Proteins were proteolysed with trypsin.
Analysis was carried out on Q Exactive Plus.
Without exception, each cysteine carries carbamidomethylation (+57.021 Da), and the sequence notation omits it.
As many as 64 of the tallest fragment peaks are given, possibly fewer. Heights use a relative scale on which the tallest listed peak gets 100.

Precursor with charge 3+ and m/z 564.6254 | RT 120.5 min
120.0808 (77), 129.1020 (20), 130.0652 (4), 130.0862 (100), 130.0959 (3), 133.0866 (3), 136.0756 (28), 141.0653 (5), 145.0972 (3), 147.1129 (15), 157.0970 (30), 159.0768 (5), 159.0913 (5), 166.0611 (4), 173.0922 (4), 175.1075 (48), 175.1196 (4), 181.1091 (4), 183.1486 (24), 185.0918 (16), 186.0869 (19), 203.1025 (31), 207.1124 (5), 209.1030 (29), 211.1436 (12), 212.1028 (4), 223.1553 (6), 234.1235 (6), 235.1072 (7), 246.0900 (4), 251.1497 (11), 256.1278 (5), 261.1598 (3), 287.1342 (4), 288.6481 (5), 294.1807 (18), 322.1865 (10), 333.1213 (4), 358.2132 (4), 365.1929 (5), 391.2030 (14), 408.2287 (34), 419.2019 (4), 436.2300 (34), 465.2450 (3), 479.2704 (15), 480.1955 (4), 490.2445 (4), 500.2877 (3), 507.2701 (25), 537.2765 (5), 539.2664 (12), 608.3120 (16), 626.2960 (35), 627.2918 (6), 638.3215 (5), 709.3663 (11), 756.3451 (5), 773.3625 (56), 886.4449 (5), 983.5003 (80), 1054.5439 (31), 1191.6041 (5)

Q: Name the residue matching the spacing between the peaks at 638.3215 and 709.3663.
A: Observed 71.0448, residue mass 71.0371, matched to alanine (A).

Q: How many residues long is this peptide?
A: The peptide is 15 residues long.

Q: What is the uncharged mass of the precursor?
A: 1690.854 Da, calculated as (m/z − 1.00728) × 3.

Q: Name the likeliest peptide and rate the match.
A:
1. TTANLHAPIFSMNFK (high)

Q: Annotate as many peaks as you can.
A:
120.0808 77 Imm-F
129.1020 20 y1-H2O+
130.0652 4 n/a
130.0862 100 y1-NH3+
130.0959 3 n/a
133.0866 3 n/a
136.0756 28 n/a
141.0653 5 n/a
145.0972 3 TA-CO internal
147.1129 15 y1+
157.0970 30 n/a
159.0768 5 n/a
159.0913 5 n/a
166.0611 4 n/a
173.0922 4 TA internal
175.1075 48 a2+
175.1196 4 n/a
181.1091 4 HA-CO internal
183.1486 24 PI-CO internal
185.0918 16 b2-H2O+
186.0869 19 AN internal
203.1025 31 b2+
207.1124 5 FS-CO internal
209.1030 29 HA internal
211.1436 12 PI internal
212.1028 4 n/a
223.1553 6 LH-CO internal
234.1235 6 n/a
235.1072 7 FS internal
246.0900 4 MN internal
251.1497 11 LH internal
256.1278 5 b3-H2O+
261.1598 3 IF internal
287.1342 4 TAN internal
288.6481 5 n/a
294.1807 18 y2+
322.1865 10 LHA internal
333.1213 4 SMN internal
358.2132 4 PIF internal
365.1929 5 NLH internal
391.2030 14 y3-NH3+
408.2287 34 y3+
419.2019 4 n/a
436.2300 34 ANLH internal
465.2450 3 n/a
479.2704 15 n/a
480.1955 4 n/a
490.2445 4 n/a
500.2877 3 n/a
507.2701 25 n/a
537.2765 5 n/a
539.2664 12 y4+
608.3120 16 n/a
626.2960 35 y5+
627.2918 6 n/a
638.3215 5 b6+
709.3663 11 b7+
756.3451 5 y6-NH3+
773.3625 56 y6+
886.4449 5 y7+
983.5003 80 y8+
1054.5439 31 y9+
1191.6041 5 y10+

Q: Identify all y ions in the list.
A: y1, y2, y3, y4, y5, y6, y7, y8, y9 and y10.

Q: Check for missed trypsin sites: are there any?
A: No, none.